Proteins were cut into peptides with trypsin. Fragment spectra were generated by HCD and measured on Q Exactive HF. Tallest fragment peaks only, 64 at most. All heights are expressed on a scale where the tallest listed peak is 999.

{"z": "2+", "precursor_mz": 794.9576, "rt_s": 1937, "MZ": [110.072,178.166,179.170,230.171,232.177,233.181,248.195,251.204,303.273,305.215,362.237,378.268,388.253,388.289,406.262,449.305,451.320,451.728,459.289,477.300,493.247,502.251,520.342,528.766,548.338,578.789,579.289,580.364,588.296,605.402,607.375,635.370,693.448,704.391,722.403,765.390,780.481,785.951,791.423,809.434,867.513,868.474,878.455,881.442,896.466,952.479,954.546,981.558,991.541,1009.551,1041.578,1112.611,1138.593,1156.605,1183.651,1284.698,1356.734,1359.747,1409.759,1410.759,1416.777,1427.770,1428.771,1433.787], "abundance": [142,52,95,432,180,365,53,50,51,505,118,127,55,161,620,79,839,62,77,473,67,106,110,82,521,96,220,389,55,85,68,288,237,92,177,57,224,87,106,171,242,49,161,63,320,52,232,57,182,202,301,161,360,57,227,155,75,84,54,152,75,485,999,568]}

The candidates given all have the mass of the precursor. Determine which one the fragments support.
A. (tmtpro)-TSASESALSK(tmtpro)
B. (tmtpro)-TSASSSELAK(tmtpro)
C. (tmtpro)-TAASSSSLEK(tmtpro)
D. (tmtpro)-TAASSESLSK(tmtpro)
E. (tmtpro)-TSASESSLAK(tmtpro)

It is C, (tmtpro)-TAASSSSLEK(tmtpro).

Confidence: 0.99
Assigned peaks: 451.32 y1 +K(tmtpro), 580.36 y2 +E, 693.45 y3 +L, 780.48 y4 +S, 867.51 y5 +S, 954.55 y6 +S, 1041.58 y7 +S, 1112.61 y8 +A, 1183.65 y9 +A, 406.26 b1 +(tmtpro)-T, 477.30 b2 +A, 548.34 b3 +A, 635.37 b4 +S, 722.40 b5 +S, 809.43 b6 +S, 896.47 b7 +S, 1009.55 b8 +L, 1138.59 b9 +E, 459.29 b2-H2O, 704.39 b5-H2O, 791.42 b6-H2O, 878.46 b7-H2O, 991.54 b8-H2O, 378.27 a1, 449.31 a2, 520.34 a3, 607.38 a4, 868.47 a7, 981.56 a8, 785.95 precursor-H2O++, 305.22 whole tag